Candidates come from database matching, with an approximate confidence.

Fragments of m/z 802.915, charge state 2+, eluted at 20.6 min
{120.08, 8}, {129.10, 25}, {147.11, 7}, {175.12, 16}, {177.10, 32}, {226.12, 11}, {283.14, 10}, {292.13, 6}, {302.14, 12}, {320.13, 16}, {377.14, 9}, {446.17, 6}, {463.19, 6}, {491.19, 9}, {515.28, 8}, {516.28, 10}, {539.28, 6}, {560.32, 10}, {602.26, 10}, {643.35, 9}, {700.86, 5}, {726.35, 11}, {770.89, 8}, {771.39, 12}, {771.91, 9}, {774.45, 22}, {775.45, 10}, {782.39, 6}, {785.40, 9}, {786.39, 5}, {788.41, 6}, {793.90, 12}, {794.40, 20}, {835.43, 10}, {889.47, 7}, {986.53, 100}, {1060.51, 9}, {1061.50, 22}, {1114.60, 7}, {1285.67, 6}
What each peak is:
- 175.12: y1
- 560.32: y5
- 774.45: y7
- 889.47: y8
- 986.53: y9
- 1285.67: y12
- 643.35: y12^2
- 700.86: y13^2
- 320.13: b2
- 377.14: b3
- 491.19: b4
- 602.26: b5-17
- 177.10: a1
- 292.13: a2
- 463.19: a4
- 793.90: precursor-18^2
- 794.40: precursor-17^2
- 120.08: imm(F)
Suggested sequence: (+57.02)-FDGNKPDTLGLNTR, probability 90%
Calculated mass: 1603.7954 Da | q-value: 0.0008 | Order taken from the database: T8-L9, G10-T13

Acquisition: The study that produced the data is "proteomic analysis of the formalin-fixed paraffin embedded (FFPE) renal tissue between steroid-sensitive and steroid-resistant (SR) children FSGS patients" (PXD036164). Taxon: Homo sapiens. Sample details: material: kidney biopsy, formalin-fixed paraffin-embedded; clinical group: focal segmental glomerulosclerosis (children). Protease for the digest: trypsin. Mass spectrometer Q Exactive HF, fragmentation HCD.